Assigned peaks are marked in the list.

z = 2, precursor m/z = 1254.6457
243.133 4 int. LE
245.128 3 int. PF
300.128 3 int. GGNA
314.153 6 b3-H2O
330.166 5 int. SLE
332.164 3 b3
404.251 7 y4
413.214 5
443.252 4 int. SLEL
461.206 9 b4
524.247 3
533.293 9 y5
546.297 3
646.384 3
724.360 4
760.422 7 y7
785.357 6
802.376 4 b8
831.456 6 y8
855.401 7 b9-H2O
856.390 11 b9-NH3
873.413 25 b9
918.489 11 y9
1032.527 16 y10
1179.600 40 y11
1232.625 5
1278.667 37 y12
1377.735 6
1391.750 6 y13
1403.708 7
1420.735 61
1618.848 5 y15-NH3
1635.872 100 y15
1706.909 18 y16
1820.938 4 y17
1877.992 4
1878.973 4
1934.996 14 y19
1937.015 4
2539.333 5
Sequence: MSLELGGNAPFIVFNSANIESAVK
Conf.: near certain
Formula: C112H178N28O35S | Theoretical neutral mass: 2507.2730 Da | Precursor error: +1.5 ppm | Cleavages seen: 15 of 23 | Protein's organism: Nematostella vectensis | Order not shown by the fragments: M1-L3, P10-F11, N18-I19, S21-K24

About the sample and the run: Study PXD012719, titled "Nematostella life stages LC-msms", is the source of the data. The sample analysed here came from Nematostella vectensis. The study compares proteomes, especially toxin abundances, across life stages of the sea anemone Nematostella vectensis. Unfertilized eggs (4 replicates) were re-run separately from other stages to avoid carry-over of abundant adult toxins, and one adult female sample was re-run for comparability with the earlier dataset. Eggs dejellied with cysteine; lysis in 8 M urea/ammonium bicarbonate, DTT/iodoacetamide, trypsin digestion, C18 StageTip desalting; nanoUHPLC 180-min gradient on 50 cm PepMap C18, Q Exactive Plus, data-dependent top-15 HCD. Cleavage enzyme: trypsin. Fragment m/z values are singly charged equivalents where a charge could be assigned, and as recorded otherwise.